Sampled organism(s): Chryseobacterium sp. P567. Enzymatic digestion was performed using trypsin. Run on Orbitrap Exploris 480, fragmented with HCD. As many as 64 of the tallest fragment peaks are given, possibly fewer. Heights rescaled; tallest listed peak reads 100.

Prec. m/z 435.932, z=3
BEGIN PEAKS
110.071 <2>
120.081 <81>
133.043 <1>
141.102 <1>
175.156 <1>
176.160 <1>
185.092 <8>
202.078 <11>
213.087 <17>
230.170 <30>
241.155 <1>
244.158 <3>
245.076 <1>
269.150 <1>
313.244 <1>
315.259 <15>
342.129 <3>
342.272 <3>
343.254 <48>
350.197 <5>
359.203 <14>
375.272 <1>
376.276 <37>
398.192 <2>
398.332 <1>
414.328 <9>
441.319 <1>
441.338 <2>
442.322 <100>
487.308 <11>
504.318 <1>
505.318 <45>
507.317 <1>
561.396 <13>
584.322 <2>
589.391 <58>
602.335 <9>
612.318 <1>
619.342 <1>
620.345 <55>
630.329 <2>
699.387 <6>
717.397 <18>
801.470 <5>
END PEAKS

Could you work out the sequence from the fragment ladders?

With m/z 435.932 and charge 3+, the precursor has a neutral mass of 1304.774 Da.

From a start of water plus a proton (19.018), the y ions read from the C-terminal end:
y1 376.276: +357.258 = K(+229.16)
y2 505.318: +129.042 = E
y3 620.345: +115.027 = D
y4 717.397: +97.052 = P
From the final y ion to the full peptide (MH+): 588.38 = a gap, left open

Stepping through the b ions from the N-terminus, beginning from a proton (1.007):
b1 343.254: +342.247 = L/I with the terminal +229.16
b2 442.322: +99.068 = V
b3 589.391: +147.069 = F
b5 801.470: +212.079 = possibly D + P
From the final b ion to the full peptide (MH+, water subtracted): 486.30 = possibly E + K(+229.16)

The matched sequence, [TMT6plex]-IVFPDEK[TMT6plex], has a theoretical mass of 1304.775 Da. The steps do not tell L from I, so the letters chosen there are not shown by the ladders.

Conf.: 99%
Identified fragments:
y1: 376.28
y2: 505.32
y3: 620.35
y4: 717.40
y4^2+: 359.20
b1: 343.25
b2: 442.32
b3: 589.39
b5: 801.47
y2-H2O: 487.31
y2-H2O^2+: 244.16
y3-H2O: 602.34
y4-H2O: 699.39
y4-H2O^2+: 350.20
a1: 315.26
a2: 414.33
a3: 561.40
int PD-CO: 185.09
int PD: 213.09
int DE: 245.08
int PDE: 342.13
F immonium: 120.08
tag ion: 230.17